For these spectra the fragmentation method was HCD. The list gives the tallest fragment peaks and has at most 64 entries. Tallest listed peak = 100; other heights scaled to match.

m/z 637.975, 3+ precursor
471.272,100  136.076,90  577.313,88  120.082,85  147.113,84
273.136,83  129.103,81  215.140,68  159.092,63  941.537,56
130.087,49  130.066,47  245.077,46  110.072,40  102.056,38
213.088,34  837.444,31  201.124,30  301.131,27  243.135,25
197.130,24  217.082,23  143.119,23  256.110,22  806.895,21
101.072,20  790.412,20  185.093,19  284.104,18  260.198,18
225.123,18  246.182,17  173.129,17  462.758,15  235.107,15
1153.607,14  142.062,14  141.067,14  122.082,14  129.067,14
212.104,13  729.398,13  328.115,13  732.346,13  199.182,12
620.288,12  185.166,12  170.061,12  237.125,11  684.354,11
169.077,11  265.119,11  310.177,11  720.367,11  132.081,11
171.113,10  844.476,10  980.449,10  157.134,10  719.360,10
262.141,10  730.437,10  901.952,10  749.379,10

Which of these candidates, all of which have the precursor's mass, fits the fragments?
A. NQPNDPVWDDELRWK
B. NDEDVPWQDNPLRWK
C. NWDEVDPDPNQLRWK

Choice C, NWDEVDPDPNQLRWK. The number of matched b and y ions is 1 for A, 1 for B and 9 for C.

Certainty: 99%
Peak identities: 101.07 = imm(Q), 102.06 = imm(E), 129.10 = y1-H2O, 130.09 = y1-NH3, 147.11 = y1, 159.09 = imm(W), 273.14 = a2, 284.10 = b2-NH3, 301.13 = b2, 328.12 = int. DPD, 462.76 = y7-NH3++, 471.27 = y7++, 577.31 = y9++, 684.35 = y11++, 730.44 = y5, 844.48 = y6, 941.54 = y7, 1153.61 = y9